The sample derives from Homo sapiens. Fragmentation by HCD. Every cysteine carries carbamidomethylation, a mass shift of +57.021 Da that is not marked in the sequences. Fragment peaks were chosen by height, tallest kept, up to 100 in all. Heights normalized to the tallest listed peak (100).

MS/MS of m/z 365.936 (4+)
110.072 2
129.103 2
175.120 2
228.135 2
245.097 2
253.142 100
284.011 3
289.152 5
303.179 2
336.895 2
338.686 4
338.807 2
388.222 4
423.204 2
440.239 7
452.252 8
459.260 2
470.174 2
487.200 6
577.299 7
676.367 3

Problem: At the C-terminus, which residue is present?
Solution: Arginine, symbol R.

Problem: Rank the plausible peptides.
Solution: PM[+15.9949]ANGAGAVVHHQR
Probability correct: 0.99
Alternatives: none

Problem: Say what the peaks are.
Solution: 452.252 is y8++, 577.299 is y4+, 440.239 is y3+, 487.200 is b5+, 289.152 is y4++, 338.686 is y5++, 388.222 is y6++, 676.367 is y5+, 470.174 is b5-NH3+, 228.135 is internal GAV, 110.072 is imm(H), 303.179 is y2+, 175.120 is y1+, 423.204 is b5-CH4SO+, 245.097 is b2+

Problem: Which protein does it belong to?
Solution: Epsin-3 (EPN3, Q9H201), residues 265 to 278.

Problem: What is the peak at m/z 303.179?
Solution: m/z 303.179 is labelled y2+, which refers to the last 2 residues (QR), charge 1+.

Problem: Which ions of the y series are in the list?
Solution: y1, y2, y3, y4, y5, y6 and y8.